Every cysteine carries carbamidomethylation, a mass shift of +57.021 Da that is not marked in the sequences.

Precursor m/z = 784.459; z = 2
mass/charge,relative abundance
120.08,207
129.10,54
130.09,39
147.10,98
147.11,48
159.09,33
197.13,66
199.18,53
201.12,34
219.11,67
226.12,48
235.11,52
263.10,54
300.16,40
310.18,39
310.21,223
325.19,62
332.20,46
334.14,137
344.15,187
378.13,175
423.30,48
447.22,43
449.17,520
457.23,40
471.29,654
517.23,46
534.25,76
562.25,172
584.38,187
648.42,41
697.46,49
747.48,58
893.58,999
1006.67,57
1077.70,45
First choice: IDDFAIPVILPGAVK - 0.99
PTMs: none
Theoretical neutral mass: 1566.9021 Da
Share of listed intensity explained: 91%
Protein match: Glabrous enhancer-binding protein-like DBD domain-containing protein (LOC101245401, A0A3Q7EMN3)
Observed mass: 1566.903 Da
Labelled peaks:
ion	m/z
imm. F	120.08
y1-H2O	129.10
y1-NH3	130.09
y1	147.11
internal PV	197.13
a2	201.12
internal FA	219.11
internal PGA	226.12
internal DF-CO	235.11
internal DF	263.10
internal IPV	310.21
internal PGAV	325.19
internal FAI	332.20
internal DFA	334.14
b3	344.15
internal DDF	378.13
internal IPVI	423.30
internal DFAI	447.22
internal DDFA	449.17
y5	471.29
a5	534.25
b5	562.25
y6	584.38
y7	697.46
y9	893.58
y10	1006.67
y11	1077.70

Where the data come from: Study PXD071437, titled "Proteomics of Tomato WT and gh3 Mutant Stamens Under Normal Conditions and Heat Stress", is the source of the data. Source species: Solanum lycopersicum. Sample details: strain: Micro-Tom; material: stamens from 10 mm floral buds. The digesting enzyme was trypsin. The instrument in this experiment was Q Exactive.